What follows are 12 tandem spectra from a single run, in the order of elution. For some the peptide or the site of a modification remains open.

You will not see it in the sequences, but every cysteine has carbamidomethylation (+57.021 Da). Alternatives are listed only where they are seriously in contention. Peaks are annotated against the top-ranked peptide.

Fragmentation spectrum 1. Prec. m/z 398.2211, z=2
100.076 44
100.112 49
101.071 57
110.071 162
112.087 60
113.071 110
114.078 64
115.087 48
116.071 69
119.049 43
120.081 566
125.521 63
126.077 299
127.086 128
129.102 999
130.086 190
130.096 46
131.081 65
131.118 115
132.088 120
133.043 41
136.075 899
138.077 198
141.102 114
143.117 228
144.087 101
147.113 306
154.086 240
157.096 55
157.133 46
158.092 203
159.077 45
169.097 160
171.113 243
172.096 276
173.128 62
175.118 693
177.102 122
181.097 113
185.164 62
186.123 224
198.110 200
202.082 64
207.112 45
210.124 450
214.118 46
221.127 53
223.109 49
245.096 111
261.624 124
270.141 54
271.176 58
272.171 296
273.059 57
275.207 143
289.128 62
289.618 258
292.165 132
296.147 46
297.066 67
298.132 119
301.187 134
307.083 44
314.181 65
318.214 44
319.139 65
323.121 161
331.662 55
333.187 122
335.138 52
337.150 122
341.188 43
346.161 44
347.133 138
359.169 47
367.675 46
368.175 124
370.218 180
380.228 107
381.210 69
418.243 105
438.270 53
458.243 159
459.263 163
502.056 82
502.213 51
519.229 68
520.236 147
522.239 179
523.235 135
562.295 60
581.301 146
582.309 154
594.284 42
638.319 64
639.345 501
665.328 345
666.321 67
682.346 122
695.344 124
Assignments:
129.102  a1
130.086  y1-NH3
136.075  Y immonium
147.113  y1
157.096  b1
186.123  a2
202.082  int GGS
214.118  b2
275.207  y2
438.270  y3
639.345  y6
ID: (carb)-IGGSYKK
Reliability: 55%

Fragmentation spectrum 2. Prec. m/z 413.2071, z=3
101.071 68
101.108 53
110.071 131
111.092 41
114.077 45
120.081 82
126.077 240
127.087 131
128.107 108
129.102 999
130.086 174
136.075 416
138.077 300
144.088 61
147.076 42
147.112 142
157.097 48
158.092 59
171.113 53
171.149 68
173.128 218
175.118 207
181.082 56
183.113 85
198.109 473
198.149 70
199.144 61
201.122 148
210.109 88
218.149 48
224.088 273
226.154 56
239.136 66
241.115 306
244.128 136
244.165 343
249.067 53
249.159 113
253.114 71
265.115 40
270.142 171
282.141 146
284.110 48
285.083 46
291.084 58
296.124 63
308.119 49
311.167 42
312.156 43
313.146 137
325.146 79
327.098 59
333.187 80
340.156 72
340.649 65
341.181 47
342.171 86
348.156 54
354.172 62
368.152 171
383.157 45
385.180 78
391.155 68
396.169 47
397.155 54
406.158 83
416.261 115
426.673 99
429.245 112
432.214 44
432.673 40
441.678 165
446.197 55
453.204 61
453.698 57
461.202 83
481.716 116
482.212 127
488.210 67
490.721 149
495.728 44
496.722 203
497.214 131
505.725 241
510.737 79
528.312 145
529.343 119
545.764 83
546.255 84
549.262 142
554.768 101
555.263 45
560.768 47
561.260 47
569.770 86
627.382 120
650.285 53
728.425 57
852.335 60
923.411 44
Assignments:
101.071  Q immonium
101.108  K immonium
129.102  y1-H2O
130.086  y1-NH3
147.112  y1
201.122  y2-NH3
218.149  y2
453.204  y8-H2O++
453.698  y8-NH3++
496.722  y9-H2O++
497.214  y9-NH3++
505.725  y9++
510.737  b9++
546.255  b10++
560.768  y10-H2O++
561.260  y10-NH3++
569.770  y10++
923.411  y8
ID: VKSPELQAEAK with a calcium ion in place of two protons (+37.947 Da) (unlocalised)
Reliability: 40%

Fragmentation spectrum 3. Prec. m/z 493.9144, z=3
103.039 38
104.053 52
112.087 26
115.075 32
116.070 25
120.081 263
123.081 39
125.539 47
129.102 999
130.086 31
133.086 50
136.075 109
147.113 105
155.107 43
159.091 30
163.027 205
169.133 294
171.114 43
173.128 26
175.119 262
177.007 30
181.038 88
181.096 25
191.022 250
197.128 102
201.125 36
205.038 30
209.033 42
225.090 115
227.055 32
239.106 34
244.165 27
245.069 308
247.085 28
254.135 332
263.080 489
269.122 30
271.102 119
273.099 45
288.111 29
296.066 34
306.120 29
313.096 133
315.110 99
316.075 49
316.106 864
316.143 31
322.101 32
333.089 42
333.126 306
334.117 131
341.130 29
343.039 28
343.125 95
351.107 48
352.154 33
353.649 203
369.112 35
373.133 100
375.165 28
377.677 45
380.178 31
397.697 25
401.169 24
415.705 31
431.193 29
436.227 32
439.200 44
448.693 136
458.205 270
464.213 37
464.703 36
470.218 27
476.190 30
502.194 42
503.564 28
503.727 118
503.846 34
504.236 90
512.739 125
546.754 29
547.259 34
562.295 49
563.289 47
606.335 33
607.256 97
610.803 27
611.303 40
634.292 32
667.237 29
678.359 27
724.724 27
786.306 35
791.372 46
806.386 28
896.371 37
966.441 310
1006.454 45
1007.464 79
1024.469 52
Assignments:
104.053  M immonium
120.081  F immonium
129.102  y1-H2O
130.086  y1-NH3
147.113  y1
353.649  b6++
464.213  y8++
503.727  y9-H2O++
512.739  y9++
562.295  y5
610.803  y11++
611.303  y11++ isotope
1006.454  y9-H2O
1024.469  y9
ID: MKPVPDLVPGNFK + a calcium ion in place of two protons (+37.947 Da) (site open)
Reliability: 40%

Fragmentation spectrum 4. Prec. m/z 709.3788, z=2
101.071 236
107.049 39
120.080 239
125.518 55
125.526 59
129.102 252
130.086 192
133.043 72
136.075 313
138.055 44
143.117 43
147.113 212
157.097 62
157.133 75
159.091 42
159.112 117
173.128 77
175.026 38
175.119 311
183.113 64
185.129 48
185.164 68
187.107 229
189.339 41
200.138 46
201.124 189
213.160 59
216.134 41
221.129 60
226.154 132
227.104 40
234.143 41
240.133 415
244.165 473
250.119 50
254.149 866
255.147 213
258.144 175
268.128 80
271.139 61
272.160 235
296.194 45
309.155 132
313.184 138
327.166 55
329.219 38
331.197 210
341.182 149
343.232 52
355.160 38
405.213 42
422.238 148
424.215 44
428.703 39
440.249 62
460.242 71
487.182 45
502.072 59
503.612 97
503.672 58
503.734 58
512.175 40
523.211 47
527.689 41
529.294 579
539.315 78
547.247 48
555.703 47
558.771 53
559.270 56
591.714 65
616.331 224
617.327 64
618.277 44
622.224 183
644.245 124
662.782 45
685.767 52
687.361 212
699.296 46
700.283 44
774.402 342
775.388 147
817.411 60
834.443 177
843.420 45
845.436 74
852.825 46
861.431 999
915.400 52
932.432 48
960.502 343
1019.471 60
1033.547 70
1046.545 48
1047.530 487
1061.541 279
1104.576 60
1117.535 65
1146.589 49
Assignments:
120.080  F immonium
129.102  y1-H2O
130.086  y1-NH3
147.113  y1
159.091  W immonium
226.154  y2-H2O
240.133  b2-H2O
244.165  y2
258.144  b2
313.184  y3-H2O
331.197  y3
343.232  a3
460.242  y4
1046.545  y8
ID: KEIFRWPESPK picked at isotope +1
Reliability: 90%
Backbone bonds with an ion: 6 of 10

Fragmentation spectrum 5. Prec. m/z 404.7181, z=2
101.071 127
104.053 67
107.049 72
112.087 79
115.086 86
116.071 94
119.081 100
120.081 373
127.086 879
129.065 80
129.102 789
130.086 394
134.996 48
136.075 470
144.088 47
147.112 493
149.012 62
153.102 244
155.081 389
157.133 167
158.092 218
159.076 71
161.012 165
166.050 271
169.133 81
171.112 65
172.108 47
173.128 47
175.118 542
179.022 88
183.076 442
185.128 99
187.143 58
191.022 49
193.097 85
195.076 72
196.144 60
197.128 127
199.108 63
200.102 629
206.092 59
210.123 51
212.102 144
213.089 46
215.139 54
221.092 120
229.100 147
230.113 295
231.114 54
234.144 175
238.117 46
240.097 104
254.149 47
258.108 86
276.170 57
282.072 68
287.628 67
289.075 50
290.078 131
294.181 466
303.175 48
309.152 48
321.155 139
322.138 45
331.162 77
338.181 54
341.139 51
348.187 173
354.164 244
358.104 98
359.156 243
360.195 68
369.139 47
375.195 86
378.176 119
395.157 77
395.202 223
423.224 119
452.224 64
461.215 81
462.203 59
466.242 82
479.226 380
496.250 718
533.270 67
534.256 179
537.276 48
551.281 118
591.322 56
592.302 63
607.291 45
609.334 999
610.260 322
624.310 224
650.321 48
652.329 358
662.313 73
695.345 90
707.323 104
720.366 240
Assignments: nothing assigned
ID: unknown

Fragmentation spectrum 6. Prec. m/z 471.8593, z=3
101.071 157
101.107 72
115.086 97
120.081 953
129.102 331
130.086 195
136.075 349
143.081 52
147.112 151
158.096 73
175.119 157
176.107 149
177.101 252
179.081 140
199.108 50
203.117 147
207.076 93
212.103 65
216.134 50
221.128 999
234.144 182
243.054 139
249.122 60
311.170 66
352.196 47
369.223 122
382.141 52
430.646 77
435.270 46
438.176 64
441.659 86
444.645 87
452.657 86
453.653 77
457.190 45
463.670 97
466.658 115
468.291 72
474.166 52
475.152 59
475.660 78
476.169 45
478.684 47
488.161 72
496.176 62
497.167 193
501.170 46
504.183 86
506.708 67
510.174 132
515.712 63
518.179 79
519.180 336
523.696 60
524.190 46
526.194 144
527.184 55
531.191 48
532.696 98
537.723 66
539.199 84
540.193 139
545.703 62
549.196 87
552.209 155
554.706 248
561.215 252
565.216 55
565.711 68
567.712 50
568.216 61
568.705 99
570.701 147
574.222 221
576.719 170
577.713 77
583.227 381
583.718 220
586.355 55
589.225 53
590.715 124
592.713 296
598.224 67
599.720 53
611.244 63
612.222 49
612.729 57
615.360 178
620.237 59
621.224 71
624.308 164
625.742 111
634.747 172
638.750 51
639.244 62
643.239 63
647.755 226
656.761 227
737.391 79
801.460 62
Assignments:
101.107  K immonium
120.081  F immonium
129.102  y1-H2O
130.086  y1-NH3
136.075  Y immonium
147.112  y1
216.134  y2-H2O
221.128  a2
234.144  y2
249.122  b2
438.176  y11+++
523.696  y9-H2O++
524.190  y9-NH3++
574.222  y10-H2O++
583.227  y10++
611.244  b5
643.239  y5-H2O
647.755  y11-H2O++
656.761  y11++
ID: TFTCTAAYPESK with a calcium ion in place of two protons (+37.947 Da); the site is not settled
Reliability: 90%

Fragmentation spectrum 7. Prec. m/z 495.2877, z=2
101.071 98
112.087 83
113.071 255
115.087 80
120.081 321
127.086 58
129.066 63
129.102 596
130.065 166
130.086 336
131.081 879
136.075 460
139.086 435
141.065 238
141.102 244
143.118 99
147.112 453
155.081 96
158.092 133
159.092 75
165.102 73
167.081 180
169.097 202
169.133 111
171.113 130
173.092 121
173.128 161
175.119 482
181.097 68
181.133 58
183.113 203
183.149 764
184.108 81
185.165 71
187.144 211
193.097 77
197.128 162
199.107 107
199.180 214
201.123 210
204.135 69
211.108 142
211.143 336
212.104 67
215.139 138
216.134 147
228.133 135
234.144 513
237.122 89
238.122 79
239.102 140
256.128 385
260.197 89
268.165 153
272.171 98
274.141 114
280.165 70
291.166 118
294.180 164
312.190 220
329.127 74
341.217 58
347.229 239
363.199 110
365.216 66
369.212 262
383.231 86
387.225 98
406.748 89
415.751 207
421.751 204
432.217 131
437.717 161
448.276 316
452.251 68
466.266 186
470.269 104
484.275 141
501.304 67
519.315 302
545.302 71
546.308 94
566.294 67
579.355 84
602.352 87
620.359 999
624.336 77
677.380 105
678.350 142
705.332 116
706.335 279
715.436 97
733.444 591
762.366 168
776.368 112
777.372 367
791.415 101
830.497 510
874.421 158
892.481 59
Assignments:
129.102  y1-H2O
130.086  y1-NH3
147.112  y1
181.133  b2-H2O
260.197  y2
347.229  y3
448.276  y4
452.251  b5-H2O
501.304  y5-H2O
519.315  y5
624.336  b7-H2O
ID: VVDVGATSLK picked at isotope +1
Reliability: 85%
Backbone bonds with an ion: 5 of 9

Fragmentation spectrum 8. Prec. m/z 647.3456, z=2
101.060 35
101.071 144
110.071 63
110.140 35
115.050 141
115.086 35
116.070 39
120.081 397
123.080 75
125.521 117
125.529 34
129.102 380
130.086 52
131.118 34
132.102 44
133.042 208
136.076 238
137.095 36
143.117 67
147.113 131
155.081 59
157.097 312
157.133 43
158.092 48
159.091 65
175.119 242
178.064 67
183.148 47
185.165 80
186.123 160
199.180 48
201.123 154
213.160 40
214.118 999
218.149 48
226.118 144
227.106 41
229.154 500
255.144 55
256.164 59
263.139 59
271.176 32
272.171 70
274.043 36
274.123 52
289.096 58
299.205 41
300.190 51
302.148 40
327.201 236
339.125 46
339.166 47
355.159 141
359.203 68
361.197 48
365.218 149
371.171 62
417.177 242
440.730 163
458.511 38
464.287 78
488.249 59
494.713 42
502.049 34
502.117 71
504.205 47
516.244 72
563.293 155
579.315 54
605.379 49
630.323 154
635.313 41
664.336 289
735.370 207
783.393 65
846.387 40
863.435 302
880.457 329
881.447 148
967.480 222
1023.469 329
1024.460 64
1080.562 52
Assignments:
115.050  b1
120.081  F immonium
129.102  y1-H2O
130.086  y1-NH3
147.113  y1
186.123  a2
201.123  y2-NH3
214.118  b2
218.149  y2
299.205  a3
300.190  int VIS
302.148  int PGF
327.201  b3
365.218  y3
417.177  int PGFD
440.730  y8++
464.287  y4
516.244  int PGFDV
579.315  y5
783.393  y7
863.435  y8-NH3
880.457  y8
967.480  y9
1080.562  y10
ID: (carb)-AVISPGFDVFAK
Reliability: 85%
Mass error: +0.1 ppm | Backbone bonds with an ion: 10 of 11

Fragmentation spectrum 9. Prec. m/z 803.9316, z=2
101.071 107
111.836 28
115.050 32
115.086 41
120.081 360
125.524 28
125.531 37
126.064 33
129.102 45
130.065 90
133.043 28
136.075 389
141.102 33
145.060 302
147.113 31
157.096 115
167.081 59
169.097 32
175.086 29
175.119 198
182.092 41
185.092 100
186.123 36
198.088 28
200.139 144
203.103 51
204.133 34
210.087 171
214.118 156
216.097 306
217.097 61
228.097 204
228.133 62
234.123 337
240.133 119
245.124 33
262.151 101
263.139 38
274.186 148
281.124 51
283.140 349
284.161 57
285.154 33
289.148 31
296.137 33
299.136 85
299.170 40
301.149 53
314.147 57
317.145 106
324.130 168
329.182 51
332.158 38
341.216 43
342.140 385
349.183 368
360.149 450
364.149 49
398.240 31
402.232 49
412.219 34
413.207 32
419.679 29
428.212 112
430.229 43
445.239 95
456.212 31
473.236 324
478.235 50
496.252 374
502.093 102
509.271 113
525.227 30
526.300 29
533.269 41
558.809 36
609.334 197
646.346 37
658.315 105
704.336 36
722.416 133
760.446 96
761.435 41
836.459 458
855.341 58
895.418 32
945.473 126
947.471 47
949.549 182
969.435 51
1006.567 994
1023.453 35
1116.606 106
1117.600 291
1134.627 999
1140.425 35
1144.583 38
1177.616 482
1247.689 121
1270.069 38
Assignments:
101.071  Q immonium
120.081  F immonium
145.060  b1
175.119  y1
198.088  int TN-H2O
200.139  int NI-CO
216.097  int TN
228.097  b2-H2O
228.133  int NI
245.124  y2-NH3
262.151  y2
285.154  int GIN
299.170  int IQG
329.182  int TNI
332.158  a3
341.216  int INL
342.140  b3-H2O
349.183  y3
360.149  b3
398.240  int GINL
445.239  a4
456.212  b4-NH3
473.236  b4
478.235  y4-H2O
496.252  y4
558.809  y10-H2O++
609.334  y5
658.315  b6
722.416  y6
836.459  y7
949.549  y8
1006.567  y9
1116.606  y10-H2O
1117.600  y10-NH3
1134.627  y10
ID: (carb)-TTNIQGINLLFSSR
Reliability: 85%
Mass error: +0.7 ppm | Backbone bonds with an ion: 12 of 13

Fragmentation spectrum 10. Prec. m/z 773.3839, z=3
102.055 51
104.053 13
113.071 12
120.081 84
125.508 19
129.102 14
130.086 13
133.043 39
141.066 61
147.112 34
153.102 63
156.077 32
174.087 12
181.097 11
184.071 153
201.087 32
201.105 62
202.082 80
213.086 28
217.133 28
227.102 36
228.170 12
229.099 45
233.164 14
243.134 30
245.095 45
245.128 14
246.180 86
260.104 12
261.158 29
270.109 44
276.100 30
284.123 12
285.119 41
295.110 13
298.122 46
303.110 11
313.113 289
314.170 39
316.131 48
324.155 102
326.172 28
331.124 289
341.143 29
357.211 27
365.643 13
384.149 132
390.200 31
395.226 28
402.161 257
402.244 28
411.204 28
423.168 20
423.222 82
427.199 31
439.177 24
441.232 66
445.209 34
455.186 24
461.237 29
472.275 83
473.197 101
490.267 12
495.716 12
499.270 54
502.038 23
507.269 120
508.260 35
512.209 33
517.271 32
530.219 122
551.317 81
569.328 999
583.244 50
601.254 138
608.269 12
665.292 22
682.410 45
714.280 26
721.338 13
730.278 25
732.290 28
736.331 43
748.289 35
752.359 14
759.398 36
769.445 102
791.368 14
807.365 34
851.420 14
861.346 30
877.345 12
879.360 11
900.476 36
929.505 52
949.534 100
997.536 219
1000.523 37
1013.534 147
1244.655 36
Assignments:
102.055  E immonium
104.053  M immonium
120.081  F immonium
129.102  y1-H2O
130.086  y1-NH3
147.112  y1
174.087  a2
184.071  b2-H2O
201.087  int EA
201.105  int PM-CO
202.082  b2
227.102  int PE
228.170  y2-H2O
229.099  int PM
233.164  int FL-CO
243.134  int LE
246.180  y2
261.158  int FL
276.100  int GAM(ox)
295.110  int M(ox)F
298.122  int PMS-H2O
313.113  b3-H2O
314.170  int LEA
316.131  int PMS
324.155  int PPE
326.172  int PEV
331.124  b3
357.211  y3-H2O
384.149  b4-H2O
390.200  int FLE
395.226  int SIPP
402.161  b4
423.168  int GAM(ox)F
423.222  int PPEV
455.186  b5-H2O
461.237  int FLEA
472.275  y4
473.197  b5
490.267  y9-H2O++
499.270  y9++
512.209  b6-H2O
530.219  b6
551.317  y5-H2O
569.328  y5
583.244  b7-H2O
601.254  b7
682.410  y6
730.278  b8-H2O
748.289  b8
769.445  y7
877.345  b9-H2O
900.476  y8
997.536  y9
ID: (carb)-GTEAAGAM(ox)FLEAIPMSIPPEVK
Reliability: 40%
Next best: (carb)-GTEAAGAMFLEAIPM(ox)SIPPEVK, probability 40%

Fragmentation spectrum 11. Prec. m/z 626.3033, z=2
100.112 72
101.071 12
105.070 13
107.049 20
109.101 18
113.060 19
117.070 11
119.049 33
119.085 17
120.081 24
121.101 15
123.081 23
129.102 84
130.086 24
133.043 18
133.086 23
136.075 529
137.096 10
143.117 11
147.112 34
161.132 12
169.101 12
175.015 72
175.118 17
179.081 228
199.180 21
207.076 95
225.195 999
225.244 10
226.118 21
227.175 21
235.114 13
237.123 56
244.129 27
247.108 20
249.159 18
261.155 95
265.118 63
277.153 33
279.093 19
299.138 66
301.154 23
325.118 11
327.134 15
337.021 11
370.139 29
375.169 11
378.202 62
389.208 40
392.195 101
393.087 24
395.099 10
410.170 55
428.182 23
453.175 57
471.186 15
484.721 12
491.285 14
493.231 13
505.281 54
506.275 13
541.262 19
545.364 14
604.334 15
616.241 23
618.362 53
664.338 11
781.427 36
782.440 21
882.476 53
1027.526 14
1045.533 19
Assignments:
129.102  y1-H2O
130.086  y1-NH3
136.075  Y immonium
147.112  y1
179.081  a1
207.076  b1
244.129  y2-NH3
261.155  y2
370.139  b2
375.169  y3-NH3
378.202  int TYL
392.195  y3
410.170  int YTY-H2O
428.182  int YTY
453.175  b3-H2O
471.186  b3
491.285  int TYLI
505.281  y4
541.262  int YTYL
616.241  b4-H2O
618.362  y5
781.427  y6
882.476  y7
1027.526  y8-H2O
1045.533  y8
ID: (carb)-YYTYLIMNK
Reliability: 90%
Mass error: -6.8 ppm | Backbone bonds with an ion: 8 of 8

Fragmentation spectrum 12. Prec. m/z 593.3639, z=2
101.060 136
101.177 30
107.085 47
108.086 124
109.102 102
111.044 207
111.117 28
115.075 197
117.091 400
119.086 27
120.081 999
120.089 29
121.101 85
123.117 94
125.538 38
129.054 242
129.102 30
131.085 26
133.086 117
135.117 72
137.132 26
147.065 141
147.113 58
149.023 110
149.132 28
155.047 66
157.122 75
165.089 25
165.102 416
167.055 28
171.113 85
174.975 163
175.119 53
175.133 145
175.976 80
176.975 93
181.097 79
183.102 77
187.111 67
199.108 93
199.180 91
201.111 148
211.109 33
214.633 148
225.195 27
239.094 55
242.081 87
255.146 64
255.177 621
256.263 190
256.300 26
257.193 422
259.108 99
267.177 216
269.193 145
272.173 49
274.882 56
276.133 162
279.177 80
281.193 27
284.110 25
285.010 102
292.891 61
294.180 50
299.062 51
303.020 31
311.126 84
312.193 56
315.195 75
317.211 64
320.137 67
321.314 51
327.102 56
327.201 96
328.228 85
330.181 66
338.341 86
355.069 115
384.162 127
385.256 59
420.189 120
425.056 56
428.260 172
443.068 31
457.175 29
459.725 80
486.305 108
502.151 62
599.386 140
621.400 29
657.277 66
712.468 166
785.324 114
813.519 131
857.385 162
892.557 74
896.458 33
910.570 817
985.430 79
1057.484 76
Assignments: nothing assigned
ID: unassigned

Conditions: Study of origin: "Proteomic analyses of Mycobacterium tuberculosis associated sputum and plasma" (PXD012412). Species in the dataset: Mycobacterium tuberculosis and Homo sapiens. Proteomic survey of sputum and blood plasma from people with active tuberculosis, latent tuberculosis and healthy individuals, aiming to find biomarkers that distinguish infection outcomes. Peptides were generated by digestion with trypsin. Fragmentation was carried out by HCD, with Q Exactive as the instrument.